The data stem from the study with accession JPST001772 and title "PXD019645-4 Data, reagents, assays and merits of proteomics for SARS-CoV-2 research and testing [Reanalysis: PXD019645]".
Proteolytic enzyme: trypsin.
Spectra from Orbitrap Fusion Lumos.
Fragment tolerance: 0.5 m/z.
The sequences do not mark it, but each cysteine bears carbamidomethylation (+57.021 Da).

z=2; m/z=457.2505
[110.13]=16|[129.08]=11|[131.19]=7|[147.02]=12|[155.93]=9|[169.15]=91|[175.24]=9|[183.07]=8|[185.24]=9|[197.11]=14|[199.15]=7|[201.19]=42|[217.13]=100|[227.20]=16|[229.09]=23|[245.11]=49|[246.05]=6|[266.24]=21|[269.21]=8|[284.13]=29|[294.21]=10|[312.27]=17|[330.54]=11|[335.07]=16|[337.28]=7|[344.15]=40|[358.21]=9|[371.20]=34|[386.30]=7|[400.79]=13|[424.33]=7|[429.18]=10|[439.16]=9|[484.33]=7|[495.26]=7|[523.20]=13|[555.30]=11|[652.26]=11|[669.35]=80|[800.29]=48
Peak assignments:
m/z 110.13: imm. H
m/z 129.08: y1-H2O+
m/z 147.02: y1+
m/z 217.13: a2+
m/z 227.20: b2-H2O+
m/z 245.11: b2+
m/z 284.13: y2+
m/z 335.07: y6++
m/z 371.20: y3+
m/z 400.79: y7++
m/z 484.33: y4+
m/z 555.30: y5+
m/z 669.35: y6+
m/z 800.29: y7+
Match: IMNALSHK
P(correct): 0.99
Modified residues: none; Formula: C39H68N12O11S; Theoretical neutral mass: 912.4851 Da; Mass error: +1.4 ppm; Explained intensity: 52%; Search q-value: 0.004; Measured neutral mass: 912.486 Da